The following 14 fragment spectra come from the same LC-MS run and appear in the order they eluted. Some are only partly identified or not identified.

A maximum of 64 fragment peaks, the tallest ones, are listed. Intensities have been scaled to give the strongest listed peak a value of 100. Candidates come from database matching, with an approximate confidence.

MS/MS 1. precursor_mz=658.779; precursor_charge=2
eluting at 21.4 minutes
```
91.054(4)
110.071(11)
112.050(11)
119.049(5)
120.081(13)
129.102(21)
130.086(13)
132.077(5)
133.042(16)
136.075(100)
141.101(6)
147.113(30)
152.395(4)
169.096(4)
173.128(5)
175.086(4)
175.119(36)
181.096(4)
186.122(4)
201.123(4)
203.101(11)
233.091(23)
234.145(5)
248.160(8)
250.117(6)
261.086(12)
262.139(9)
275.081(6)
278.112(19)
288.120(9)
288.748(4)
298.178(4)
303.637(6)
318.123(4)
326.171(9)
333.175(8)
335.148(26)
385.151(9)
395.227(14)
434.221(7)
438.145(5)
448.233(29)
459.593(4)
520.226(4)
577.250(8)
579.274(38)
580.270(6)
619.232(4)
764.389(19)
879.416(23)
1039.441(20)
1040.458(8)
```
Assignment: YNC(cam)DK(cam)MIC(cam)R
Estimated probability: 75%
Other candidates: something unlisted 25%
Ions assigned: 133.042 imm. C(cam), 136.075 imm. Y, 175.119 y1, 250.117 a2, 261.086 b2-NH3, 275.081 internal-NC(cam), 278.112 b2, 318.123 y2-NH3, 335.148 y2, 438.145 b3, 448.233 y3, 520.226 y7²⁺, 577.250 y8²⁺, 579.274 y4, 764.389 y5, 879.416 y6, 1039.441 y7

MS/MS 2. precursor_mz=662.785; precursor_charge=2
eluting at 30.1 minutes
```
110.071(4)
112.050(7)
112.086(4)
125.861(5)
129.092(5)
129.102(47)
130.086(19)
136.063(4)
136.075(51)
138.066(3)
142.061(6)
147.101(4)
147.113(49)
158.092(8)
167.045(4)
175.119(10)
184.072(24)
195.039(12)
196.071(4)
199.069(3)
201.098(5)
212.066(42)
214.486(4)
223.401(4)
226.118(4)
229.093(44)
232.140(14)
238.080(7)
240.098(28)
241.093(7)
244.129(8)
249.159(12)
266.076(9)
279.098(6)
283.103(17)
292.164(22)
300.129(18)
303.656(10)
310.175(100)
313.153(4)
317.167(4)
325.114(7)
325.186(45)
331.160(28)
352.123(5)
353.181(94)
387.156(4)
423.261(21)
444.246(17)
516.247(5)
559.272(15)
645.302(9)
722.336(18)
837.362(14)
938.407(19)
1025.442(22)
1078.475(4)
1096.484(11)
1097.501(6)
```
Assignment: NNASTDYDLSD(-h2o)K
Estimated probability: 90%
Other candidates: none close
Ions assigned: 129.102 y1-H2O, 130.086 y1-NH3, 136.075 imm. Y, 147.113 y1, 201.098 a2, 212.066 b2-NH3, 226.118 y2-H2O, 229.093 b2, 244.129 y2, 279.098 internal-DY, 283.103 b3-NH3, 300.129 b3, 313.153 y3-H2O, 331.160 y3, 444.246 y4, 559.272 y5, 722.336 y6, 837.362 y7, 938.407 y8, 1025.442 y9, 1078.475 y10-H2O, 1096.484 y10

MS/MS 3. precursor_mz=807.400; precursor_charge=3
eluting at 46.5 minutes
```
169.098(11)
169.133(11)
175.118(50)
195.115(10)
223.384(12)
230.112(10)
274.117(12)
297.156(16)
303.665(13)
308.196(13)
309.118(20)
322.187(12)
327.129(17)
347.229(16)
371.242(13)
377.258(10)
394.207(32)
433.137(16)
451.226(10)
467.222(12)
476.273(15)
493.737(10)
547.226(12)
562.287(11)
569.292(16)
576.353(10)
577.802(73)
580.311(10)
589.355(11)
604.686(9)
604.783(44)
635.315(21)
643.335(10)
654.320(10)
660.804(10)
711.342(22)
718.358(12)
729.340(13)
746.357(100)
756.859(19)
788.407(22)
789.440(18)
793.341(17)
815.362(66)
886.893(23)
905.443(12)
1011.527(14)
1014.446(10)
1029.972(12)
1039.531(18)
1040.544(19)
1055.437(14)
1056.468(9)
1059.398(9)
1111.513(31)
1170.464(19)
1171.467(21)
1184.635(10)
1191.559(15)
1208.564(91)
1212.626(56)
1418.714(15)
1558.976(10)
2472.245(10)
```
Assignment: GPK(cam)GEGAGPPPPLPPAQPGAEGGGDR
Estimated probability: 35%
Other candidates: something unlisted 65%
Ions assigned: 175.118 y1, 297.156 internal-PAQ, 308.196 internal-PPL, 322.187 b3-H2O, 394.207 internal-PPAQ, 451.226 internal-PAQPG, 604.783 y13²⁺, 654.320 b7, 711.342 b8, 815.362 y9, 905.443 b10, 1014.446 y11, 1111.513 y12, 1184.635 a13, 1208.564 y13, 1212.626 b13, 1418.714 y15

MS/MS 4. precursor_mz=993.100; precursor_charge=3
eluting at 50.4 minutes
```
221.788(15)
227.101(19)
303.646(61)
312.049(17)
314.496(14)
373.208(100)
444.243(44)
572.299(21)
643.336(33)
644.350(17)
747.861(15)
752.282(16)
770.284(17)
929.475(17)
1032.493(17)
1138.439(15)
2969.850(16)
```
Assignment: EHASC(cam)GQTGVENMQNTQAM(ox)ELAGAAPEK via the M+2 peak
Estimated probability: 45%
Other candidates: EHASC(cam)GQTGVENMQN(deam)TQAM(ox)ELAGAAPEK via the M+1 peak 5%; something unlisted 50%
A deamidated peptide is hard to tell from a heavier isotope of the unmodified one.
Ions assigned under the best match: 227.101 internal-PE, 373.208 y3, 444.243 y4, 572.299 y6, 643.336 y7, 752.282 b7-H2O, 770.284 b7, 1032.493 y10, 1138.439 b11-H2O

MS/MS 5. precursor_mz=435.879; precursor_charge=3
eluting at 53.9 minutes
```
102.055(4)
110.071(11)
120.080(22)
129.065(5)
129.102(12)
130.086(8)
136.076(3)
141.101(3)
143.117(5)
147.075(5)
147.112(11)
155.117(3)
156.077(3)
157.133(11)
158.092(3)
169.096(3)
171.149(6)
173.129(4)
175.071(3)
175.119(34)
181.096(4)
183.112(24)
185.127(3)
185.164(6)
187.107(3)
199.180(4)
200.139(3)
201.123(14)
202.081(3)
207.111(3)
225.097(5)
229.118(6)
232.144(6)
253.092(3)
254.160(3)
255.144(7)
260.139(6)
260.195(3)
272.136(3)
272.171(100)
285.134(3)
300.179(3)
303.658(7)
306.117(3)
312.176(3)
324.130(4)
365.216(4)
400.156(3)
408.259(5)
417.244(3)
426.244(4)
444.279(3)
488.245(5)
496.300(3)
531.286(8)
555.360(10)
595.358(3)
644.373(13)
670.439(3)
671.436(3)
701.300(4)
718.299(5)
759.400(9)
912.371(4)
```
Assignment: AN(deam)HFFTVTDPR
Estimated probability: 55%
Other candidates: something unlisted 45%
Ions assigned: 110.071 imm. H, 120.080 imm. F, 158.092 y1-NH3, 173.129 internal-TV-CO, 175.119 y1, 183.112 internal-TV-H2O, 201.123 internal-TV, 225.097 internal-N(deam)H-CO, 253.092 internal-N(deam)H, 254.160 y2-H2O, 255.144 y2-NH3, 272.171 y2, 285.134 internal-HF, 306.117 b3-H2O, 324.130 b3, 488.245 y4, 701.300 b6-H2O

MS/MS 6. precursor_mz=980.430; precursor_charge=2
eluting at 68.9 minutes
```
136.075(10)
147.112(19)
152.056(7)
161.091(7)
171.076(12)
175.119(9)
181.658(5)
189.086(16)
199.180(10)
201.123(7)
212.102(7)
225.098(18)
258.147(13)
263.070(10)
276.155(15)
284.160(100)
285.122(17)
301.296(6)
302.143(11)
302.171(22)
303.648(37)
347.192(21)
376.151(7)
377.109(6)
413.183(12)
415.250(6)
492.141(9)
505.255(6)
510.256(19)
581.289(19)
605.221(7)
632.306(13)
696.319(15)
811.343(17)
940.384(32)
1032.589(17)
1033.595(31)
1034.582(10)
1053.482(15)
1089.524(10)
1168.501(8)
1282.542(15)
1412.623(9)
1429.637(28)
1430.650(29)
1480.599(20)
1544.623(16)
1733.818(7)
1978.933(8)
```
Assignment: TSLIDM(ox)NDIEDDAYAEK via the M+1 peak
Estimated probability: 99%
Other candidates: none close
Ions assigned: 136.075 imm. Y, 147.112 y1, 161.091 a2, 171.076 b2-H2O, 189.086 b2, 201.123 internal-SL, 258.147 y2-H2O, 263.070 internal-DM(ox), 276.155 y2, 284.160 b3-H2O, 302.171 b3, 347.192 y3, 376.151 internal-IDM(ox), 415.250 b4, 492.141 internal-DM(ox)ND, 510.256 y4, 581.289 y5, 696.319 y6, 811.343 y7, 940.384 y8, 1053.482 y9, 1168.501 y10, 1282.542 y11, 1480.599 y13-CH4SO, 1544.623 y13

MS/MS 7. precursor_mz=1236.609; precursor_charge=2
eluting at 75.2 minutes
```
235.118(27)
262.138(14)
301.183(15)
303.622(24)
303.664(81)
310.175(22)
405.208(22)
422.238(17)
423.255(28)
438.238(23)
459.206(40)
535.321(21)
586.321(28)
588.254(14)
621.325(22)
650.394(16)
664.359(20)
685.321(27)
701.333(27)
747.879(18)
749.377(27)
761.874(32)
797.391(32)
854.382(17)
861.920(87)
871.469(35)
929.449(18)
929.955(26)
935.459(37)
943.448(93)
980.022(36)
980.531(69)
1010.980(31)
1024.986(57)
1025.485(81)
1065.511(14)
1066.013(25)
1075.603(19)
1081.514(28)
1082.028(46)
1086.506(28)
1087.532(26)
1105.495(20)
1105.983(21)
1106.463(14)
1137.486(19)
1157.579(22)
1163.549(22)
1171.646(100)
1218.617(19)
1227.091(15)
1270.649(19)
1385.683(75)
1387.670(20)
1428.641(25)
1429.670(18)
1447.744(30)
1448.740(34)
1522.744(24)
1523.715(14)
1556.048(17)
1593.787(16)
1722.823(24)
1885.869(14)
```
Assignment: LIDNISSREEIDHAEYYLYK via the M+1 peak
Estimated probability: 99%
Other candidates: none close
Ions assigned: 310.175 y2, 423.255 y3, 438.238 b4-H2O, 586.321 y4, 749.377 y5, 761.874 b13²⁺, 797.391 b14²⁺, 861.920 b15²⁺, 943.448 b16²⁺, 1024.986 b17²⁺, 1025.485 b17²⁺ isotope, 1065.511 y17²⁺, 1066.013 y17²⁺ isotope, 1081.514 b18²⁺, 1086.506 y8, 1157.579 b10, 1227.091 precursor-H2O²⁺, 1270.649 b11, 1385.683 b12, 1522.744 b13, 1593.787 b14, 1722.823 b15, 1885.869 b16

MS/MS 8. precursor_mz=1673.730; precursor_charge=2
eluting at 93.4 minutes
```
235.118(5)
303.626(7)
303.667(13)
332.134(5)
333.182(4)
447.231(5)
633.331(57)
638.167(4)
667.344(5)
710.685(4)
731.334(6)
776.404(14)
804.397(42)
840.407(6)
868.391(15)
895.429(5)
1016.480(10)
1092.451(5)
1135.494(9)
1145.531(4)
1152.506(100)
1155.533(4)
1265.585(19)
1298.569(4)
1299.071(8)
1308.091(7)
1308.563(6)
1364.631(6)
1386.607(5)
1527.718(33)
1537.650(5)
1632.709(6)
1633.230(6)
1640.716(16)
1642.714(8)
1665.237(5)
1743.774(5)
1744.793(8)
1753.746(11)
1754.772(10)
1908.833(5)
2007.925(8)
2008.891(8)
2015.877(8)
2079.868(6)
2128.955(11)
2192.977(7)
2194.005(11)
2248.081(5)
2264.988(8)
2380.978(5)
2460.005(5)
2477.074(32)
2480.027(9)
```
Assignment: GM(ox)QELGVHPDQETYTDYVIPC(cam)FDSVNSAR via the M+2 peak
Estimated probability: 90%
Other candidates: none close
Ions assigned: 235.118 internal-HP, 333.182 y3, 447.231 y4, 633.331 y6, 731.334 b7, 804.397 b8-CH4SO, 868.391 b8, 895.429 y8, 1016.480 b10-CH4SO, 1135.494 y10-NH3, 1145.531 b20²⁺, 1152.506 y10, 1265.585 y11, 1298.569 y22-H2O²⁺, 1299.071 b22²⁺, 1364.631 y12, 1527.718 y13, 1642.714 y14, 1743.774 y15, 1753.746 b16-CH4SO, 2007.925 y17, 2015.877 b18-CH4SO, 2079.868 b18, 2192.977 b19, 2264.988 y19, 2460.005 y21-NH3, 2477.074 y21

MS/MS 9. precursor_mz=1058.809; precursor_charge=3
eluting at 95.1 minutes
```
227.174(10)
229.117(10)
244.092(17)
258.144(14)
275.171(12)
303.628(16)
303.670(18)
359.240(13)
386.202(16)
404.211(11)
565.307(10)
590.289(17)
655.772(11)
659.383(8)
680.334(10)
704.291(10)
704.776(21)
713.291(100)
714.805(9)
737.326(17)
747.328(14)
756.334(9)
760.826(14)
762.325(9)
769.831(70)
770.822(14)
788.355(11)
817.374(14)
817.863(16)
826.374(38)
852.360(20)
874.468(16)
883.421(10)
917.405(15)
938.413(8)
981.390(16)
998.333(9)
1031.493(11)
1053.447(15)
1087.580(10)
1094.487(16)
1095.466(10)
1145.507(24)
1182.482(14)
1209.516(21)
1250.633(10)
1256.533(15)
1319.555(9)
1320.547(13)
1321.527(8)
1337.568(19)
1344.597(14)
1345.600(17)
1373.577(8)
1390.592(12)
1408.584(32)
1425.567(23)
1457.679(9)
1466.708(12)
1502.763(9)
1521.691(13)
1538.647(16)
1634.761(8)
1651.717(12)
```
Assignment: KADLHDEEDEQDILLAQDLEDM(ox)WEQK via the M+2 peak
Estimated probability: 98%
Other candidates: none close
Ions assigned: 227.174 internal-IL, 229.117 internal-DL, 244.092 internal-QD, 258.144 y2-NH3, 275.171 y2, 386.202 y3-H2O, 404.211 y3, 565.307 b5, 590.289 y4, 655.772 b11²⁺, 680.334 b6, 704.291 b12-H2O²⁺, 704.776 b12-NH3²⁺, 713.291 b12²⁺, 737.326 y5, 760.826 b13-H2O²⁺, 769.831 b13²⁺, 788.355 y6-CH4SO, 817.374 b14-H2O²⁺, 817.863 b14-NH3²⁺, 826.374 b14²⁺, 852.360 y6, 938.413 b8, 981.390 y7, 1053.447 b9, 1094.487 y8, 1145.507 y9-CH4SO, 1182.482 b10, 1209.516 y9, 1319.555 y10-H2O, 1320.547 y10-NH3, 1337.568 y10, 1344.597 y11-CH4SO, 1345.600 y11-CH4SO isotope, 1390.592 y11-H2O, 1408.584 y11, 1425.567 b12, 1457.679 y12-CH4SO, 1521.691 y12, 1538.647 b13, 1634.761 y13, 1651.717 b14

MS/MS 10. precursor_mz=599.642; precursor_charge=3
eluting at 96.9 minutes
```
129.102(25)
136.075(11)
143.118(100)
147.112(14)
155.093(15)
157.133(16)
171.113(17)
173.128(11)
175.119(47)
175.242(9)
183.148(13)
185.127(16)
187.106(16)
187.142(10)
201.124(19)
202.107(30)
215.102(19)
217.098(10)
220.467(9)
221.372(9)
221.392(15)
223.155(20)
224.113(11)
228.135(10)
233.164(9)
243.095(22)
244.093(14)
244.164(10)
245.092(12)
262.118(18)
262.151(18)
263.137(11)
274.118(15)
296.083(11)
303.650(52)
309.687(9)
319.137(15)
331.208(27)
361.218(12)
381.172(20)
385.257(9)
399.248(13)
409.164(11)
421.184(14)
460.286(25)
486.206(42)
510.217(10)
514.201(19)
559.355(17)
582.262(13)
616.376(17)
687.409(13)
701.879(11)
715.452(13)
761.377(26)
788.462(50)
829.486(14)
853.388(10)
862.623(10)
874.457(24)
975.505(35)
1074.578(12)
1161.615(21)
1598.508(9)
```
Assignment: GIFNGFSVTLK(cm)EDGVR
Estimated probability: 70%
Other candidates: something unlisted 30%
Ions assigned: 143.118 a2, 171.113 b2, 175.119 y1, 319.137 internal-FNG, 331.208 y3, 761.377 y6, 874.457 y7, 975.505 y8, 1074.578 y9, 1161.615 y10

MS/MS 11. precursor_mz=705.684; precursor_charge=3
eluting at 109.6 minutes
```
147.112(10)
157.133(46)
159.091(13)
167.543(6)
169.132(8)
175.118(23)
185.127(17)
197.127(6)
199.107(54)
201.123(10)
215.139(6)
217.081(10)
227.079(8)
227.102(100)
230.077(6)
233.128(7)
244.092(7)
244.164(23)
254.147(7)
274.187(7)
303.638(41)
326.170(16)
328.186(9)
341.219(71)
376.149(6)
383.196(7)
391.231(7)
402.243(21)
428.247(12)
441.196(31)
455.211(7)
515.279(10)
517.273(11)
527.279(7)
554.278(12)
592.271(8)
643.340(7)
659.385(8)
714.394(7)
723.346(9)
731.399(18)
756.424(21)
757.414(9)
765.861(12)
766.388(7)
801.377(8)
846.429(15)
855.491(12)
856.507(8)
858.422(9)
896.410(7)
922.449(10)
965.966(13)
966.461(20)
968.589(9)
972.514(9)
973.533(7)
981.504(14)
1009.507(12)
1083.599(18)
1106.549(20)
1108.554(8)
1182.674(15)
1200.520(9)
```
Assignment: no confident match

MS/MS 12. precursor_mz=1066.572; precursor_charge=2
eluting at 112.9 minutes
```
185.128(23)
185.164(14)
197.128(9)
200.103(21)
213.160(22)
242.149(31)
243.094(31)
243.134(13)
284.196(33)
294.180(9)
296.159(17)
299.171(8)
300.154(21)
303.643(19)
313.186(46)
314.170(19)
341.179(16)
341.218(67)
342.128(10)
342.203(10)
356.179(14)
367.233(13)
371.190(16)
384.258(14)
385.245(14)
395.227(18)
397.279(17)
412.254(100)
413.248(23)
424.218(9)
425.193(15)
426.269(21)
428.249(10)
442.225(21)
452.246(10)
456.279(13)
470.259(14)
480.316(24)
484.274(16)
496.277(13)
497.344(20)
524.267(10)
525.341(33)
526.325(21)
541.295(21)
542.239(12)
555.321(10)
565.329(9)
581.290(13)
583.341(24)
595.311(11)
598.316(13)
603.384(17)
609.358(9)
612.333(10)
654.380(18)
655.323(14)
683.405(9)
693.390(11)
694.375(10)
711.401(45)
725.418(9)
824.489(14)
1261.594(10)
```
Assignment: APDELWNSLGPHPIPVIFK via the M+2 peak
Estimated probability: 40%
Other candidates: something unlisted 60%
Ions assigned: 294.180 y2, 603.384 y5

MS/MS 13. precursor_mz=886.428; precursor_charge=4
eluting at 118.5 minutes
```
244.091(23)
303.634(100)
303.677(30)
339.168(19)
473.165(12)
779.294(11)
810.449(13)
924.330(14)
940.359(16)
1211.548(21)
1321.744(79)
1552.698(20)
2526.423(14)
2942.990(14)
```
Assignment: ENLASDM(ox)YLISQMDSDQYVPITTVANLDHIK via the M+2 peak
Estimated probability: 40%
Other candidates: ENLASDMYLISQM(ox)DSDQYVPITTVANLDHIK via the M+2 peak 15%; something unlisted 45%
Too few site-determining ions to place the modification firmly.
Ions assigned under the best match: 244.091 b2, 339.168 b3-H2O, 810.449 y7, 940.359 b8, 1321.744 y12

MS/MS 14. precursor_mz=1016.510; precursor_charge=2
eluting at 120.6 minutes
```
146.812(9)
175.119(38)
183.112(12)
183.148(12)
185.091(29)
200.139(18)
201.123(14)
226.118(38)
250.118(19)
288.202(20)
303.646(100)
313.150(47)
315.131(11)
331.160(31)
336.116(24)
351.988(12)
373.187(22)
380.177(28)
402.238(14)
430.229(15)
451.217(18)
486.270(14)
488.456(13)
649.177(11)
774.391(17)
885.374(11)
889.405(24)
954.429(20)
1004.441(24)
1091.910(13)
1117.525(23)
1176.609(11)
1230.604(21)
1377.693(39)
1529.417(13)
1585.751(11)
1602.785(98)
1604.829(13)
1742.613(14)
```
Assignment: TTQVPQFILDDFIQND(-h2o)R
Estimated probability: 80%
Other candidates: something unlisted 20%
Ions assigned: 175.119 y1, 185.091 b2-H2O, 226.118 internal-PQ, 313.150 b3-H2O, 331.160 b3, 373.187 internal-PQF, 430.229 b4, 486.270 internal-PQFI, 774.391 y6, 889.405 y7, 1004.441 y8, 1117.525 y9, 1230.604 y10, 1377.693 y11, 1585.751 y13-NH3, 1602.785 y13

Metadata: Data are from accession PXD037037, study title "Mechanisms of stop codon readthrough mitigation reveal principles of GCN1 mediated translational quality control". Organisms in this study: Caenorhabditis elegans and Homo sapiens. The peptides result from digestion with trypsin. Data were collected with HCD fragmentation on Q Exactive HF.